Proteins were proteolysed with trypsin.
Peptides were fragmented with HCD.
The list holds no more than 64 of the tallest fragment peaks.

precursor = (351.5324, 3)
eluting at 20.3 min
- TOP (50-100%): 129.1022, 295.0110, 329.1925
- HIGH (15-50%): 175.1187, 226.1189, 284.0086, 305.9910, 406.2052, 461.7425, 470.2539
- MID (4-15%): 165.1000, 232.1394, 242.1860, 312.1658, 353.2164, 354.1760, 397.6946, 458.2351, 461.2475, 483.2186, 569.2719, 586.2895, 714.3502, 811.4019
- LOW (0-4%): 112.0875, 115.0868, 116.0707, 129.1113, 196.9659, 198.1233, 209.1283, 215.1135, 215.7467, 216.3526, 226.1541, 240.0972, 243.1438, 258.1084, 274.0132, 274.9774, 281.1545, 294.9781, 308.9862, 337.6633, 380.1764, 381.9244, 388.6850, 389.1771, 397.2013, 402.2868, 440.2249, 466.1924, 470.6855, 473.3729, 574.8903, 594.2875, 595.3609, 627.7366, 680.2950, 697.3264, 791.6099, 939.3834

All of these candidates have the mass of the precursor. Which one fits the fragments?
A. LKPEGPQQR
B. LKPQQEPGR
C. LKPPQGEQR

It is B, LKPQQEPGR.

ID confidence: 99%
Marked peaks:
175.1187,y1 +R
232.1394,y2 +G
329.1925,y3 +P
165.1000,y3(2+)
458.2351,y4 +E
586.2895,y5 +Q
714.3502,y6 +Q
811.4019,y7 +P
406.2052,y7(2+)
470.2539,y8(2+) +K
242.1860,b2 +LK
595.3609,b5 +PQQ
215.1135,y2-NH3
312.1658,y3-NH3
440.2249,y4-H2O
569.2719,y5-NH3
697.3264,y6-NH3
397.2013,y7-H2O(2+)
397.6946,y7-NH3(2+)
461.2475,y8-H2O(2+)
461.7425,y8-NH3(2+)
198.1233,internal PQ-CO
226.1189,internal PQ
226.1541,internal KP
240.0972,internal QE-H2O
258.1084,internal QE
354.1760,internal PQQ
483.2186,internal PQQE
112.0875,imm R-NH3